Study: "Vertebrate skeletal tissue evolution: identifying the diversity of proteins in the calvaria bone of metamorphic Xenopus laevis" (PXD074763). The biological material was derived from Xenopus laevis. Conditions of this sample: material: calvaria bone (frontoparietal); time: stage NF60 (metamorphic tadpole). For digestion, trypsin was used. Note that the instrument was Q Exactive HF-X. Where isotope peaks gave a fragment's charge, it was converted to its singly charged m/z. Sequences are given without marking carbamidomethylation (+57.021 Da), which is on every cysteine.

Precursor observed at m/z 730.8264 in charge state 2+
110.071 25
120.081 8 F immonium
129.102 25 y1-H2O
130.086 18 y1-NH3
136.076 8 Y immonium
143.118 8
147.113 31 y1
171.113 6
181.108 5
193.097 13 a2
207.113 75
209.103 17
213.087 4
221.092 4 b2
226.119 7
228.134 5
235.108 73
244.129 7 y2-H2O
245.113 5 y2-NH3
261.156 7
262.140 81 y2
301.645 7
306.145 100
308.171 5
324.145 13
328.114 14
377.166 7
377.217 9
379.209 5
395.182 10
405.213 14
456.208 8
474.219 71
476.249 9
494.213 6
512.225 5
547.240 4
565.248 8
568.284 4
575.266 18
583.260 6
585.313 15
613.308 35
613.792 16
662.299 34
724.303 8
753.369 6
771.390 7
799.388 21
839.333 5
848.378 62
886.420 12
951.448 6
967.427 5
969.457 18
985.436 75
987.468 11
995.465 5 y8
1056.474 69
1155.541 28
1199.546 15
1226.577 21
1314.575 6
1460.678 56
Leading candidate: GYSGTNCQFAIN[Deamidated]K
Match confidence: toss-up, 55%
Lower-ranked matches: GYSGTN[Deamidated]CQFAINK (long shot, 5%); another sequence or form (toss-up, 40%)
Neutral mass: 1459.638 Da